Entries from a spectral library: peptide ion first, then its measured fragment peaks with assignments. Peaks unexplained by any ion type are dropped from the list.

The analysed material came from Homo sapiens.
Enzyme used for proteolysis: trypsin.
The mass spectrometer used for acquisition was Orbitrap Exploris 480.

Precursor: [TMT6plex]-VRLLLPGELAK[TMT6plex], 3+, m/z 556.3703
230.170,100.0 tag ion
284.124,18.9 internal-PGE
329.238,8.4 b1
376.276,39.7 y1
447.312,50.7 y2
468.313,24.2 b2-NH3
485.339,45.9 b2
560.396,27.4 y3
570.429,22.0 a3
581.397,48.0 b3-NH3
598.421,17.1 b3
683.513,18.4 a4
694.482,48.8 b4-NH3
711.509,39.1 b4
746.457,32.1 y5
796.597,69.5 a5
807.566,24.9 b5-NH3
824.594,25.1 b5
843.513,38.1 y6
921.646,6.9 b6
978.666,21.9 b7
1079.713,62.1 a8
1107.708,65.4 b8
1192.798,7.7 a9
1220.800,9.2 b9
Confidence: very strong, 99%

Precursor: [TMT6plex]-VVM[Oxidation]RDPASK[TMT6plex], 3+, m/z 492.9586
301.240,37.7 a1
316.202,5.6 y4²⁺
329.235,32.7 b1
376.276,26.6 y1
400.307,52.2 a2
428.302,33.9 b2
451.768,6.3 y6²⁺
463.310,55.0 y2
487.285,15.5 parent-NH3³⁺
534.349,29.1 y3
631.404,100.0 y4
746.436,7.4 y5
782.475,90.5 b5-CH4SO
1084.639,15.9 y8-CH4SO
Confidence: very strong, 99%